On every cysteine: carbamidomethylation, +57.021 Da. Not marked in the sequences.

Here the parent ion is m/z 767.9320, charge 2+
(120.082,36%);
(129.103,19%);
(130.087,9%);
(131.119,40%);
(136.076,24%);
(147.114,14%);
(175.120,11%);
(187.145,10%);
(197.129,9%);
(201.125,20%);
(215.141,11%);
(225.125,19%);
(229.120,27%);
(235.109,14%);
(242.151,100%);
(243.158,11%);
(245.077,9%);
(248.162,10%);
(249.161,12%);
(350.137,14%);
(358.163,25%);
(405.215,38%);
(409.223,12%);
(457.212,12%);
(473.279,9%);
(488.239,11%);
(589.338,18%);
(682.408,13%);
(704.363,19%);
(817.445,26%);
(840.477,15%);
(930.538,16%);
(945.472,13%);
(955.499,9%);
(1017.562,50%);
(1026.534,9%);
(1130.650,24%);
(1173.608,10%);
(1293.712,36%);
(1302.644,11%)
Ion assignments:
147.114 → y1 +K
248.162 → y2 +T
589.338 → y5 +NNI
704.363 → y6 +D
817.445 → y7 +L
409.223 → y7(2+)
930.538 → y8 +L
1017.562 → y9 +S
1130.650 → y10 +L
1293.712 → y11 +Y
242.151 → b2 +LQ
405.215 → b3 +Y
129.103 → y1-H2O
130.087 → y1-NH3
225.125 → b2-NH3
187.145 → int(IT-CO)
197.129 → int(IT-H2O)
201.125 → int(LS)
215.141 → int(IT)
229.120 → int(LD)
136.076 → immonium Y
Sequence: LQYLSLLDNNITK
Certainty: firm, 99%
Error: +6.0 ppm
Bonds covered: 9 of 12
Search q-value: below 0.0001
Observed mass: 1533.849 Da

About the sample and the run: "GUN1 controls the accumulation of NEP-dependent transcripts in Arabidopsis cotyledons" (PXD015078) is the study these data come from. The sample is from Arabidopsis thaliana. Sample details: strain: Col-0; genotype: wild type; material: seedlings (cotyledons); treatment: lincomycin; time: 6 days after sowing; extract: soluble protein fraction. Digestion of the proteins employed trypsin. Mass spectrometer: Q Exactive.